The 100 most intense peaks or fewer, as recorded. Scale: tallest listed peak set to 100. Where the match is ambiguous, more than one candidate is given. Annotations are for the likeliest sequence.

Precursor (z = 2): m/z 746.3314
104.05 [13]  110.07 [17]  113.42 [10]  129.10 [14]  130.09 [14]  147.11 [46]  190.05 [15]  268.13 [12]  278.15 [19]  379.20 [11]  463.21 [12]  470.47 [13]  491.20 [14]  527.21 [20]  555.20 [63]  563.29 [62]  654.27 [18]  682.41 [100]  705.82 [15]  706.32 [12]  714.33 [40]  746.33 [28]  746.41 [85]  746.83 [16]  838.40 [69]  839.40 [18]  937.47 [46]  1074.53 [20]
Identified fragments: y8 (838.40) | b4 (555.20) | y5 (563.29) | y1 (147.11) | y9 (937.47) | prec-CH4SO²⁺ (714.33) | prec²⁺ (746.33) | a4 (527.21) | y10 (1074.53) | y2 (278.15) | y8 M+1 (839.40) | b5 (654.27) | imm H (110.07) | prec²⁺ M+1 (746.83) | b1 (190.05) | y1-NH3 (130.09) | b4-CH4SO (491.20) | y1-H2O (129.10) | imm M (104.05) | y3 (379.20)
ID: (ac)-M(ox)NNHVSSTPSTMK (confidence 99%)
Chemical formula: C59H98N18O23S2
Calculated monoisotopic mass: 1490.6494 Da
Precursor error: -0.7 ppm
Cleavages seen: 8 of 12
Source protein: Fatty acid CoA ligase Acsl3 (Acsl3, Q9CZW4)
Residues the ladder does not order: S6-T8, P9-S10

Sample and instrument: In terms of species, the sample is from Mus musculus. The sample: strain: NIH3T3; material: cell lysate; extract: biotinylated 20(S)-hydroxycholesterol probe pulldown. The peptides come from proteins digested with trypsin. The fragmentation method was HCD.